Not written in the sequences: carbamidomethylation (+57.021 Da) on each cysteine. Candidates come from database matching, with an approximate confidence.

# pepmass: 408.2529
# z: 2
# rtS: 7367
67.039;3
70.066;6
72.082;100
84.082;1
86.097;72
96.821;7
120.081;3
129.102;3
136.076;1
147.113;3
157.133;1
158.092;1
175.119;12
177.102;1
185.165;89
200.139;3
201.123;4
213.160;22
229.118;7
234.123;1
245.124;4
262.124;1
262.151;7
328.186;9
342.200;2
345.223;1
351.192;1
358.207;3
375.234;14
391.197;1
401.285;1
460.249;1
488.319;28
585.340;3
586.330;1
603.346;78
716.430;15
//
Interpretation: VLDLLSR, firm, 99%
Mods: none
Monoisotopic mass: 814.4913 Da
Error: -0.0 ppm
Neutral mass: 814.491 Da
Stretches of unproven order: none
Fragment matches:
- 72.08: imm V
- 86.10: imm L/I
- 158.09: y(1)-NH3
- 175.12: y(1)
- 185.17: a(2)
- 201.12: internal LS
- 213.16: b(2)
- 229.12: internal LD
- 245.12: y(2)-NH3
- 262.15: y(2)
- 328.19: b(3)
- 342.20: internal LDL
- 358.21: y(3)-NH3
- 375.23: y(3)
- 488.32: y(4)
- 585.34: y(5)-H2O
- 603.35: y(5)
- 716.43: y(6)

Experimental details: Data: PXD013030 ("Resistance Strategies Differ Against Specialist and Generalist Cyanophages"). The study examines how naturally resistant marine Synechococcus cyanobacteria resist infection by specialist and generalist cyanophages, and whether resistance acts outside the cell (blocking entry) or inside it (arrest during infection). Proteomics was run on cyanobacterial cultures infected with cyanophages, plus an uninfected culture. Experimental condition: organism: Synechococcus; treatment: uninfected. The protease here was trypsin. Instrument: Q Exactive (fragmentation by HCD).